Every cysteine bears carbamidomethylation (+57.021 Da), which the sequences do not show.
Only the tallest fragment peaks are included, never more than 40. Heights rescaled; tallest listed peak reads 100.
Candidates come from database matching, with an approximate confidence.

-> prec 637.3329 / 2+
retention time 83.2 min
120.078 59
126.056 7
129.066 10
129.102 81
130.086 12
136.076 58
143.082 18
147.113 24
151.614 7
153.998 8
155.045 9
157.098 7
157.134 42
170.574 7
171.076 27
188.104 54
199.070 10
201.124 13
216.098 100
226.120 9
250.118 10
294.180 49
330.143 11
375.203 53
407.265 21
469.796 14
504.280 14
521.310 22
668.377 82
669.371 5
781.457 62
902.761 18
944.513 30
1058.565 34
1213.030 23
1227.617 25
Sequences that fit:
- NTNYLFNLFK (prob. 99%)
Formula: C61H88N14O16
Precursor error: +0.8 ppm
Interpreted peaks: 120.078 -> Imm-F | 129.102 -> y1-H2O | 130.086 -> y1-NH3 | 136.076 -> Imm-Y | 147.113 -> y1 | 188.104 -> a2 | 199.070 -> b2-NH3 | 216.098 -> b2 | 294.180 -> y2 | 330.143 -> b3 | 375.203 -> internal LFN | 407.265 -> y3 | 504.280 -> y4-NH3 | 521.310 -> y4 | 668.377 -> y5 | 781.457 -> y6 | 944.513 -> y7 | 1058.565 -> y8

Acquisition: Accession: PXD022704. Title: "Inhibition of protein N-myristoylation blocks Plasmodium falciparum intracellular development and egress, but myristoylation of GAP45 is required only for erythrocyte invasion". Sample: Plasmodium falciparum 3D7. The sample: strain: 3D7; material: schizont-stage parasites (saponin-lysed infected erythrocytes); treatment: vehicle (DMSO); time: 11 hours labelling, 34 to 45 hours post-invasion; medium: RPMI 1640 with Albumax II; extract: YnMyr-labelled proteins, neutravidin enriched. Proteins were proteolysed with trypsin. Tandem mass spectra were obtained on Q Exactive.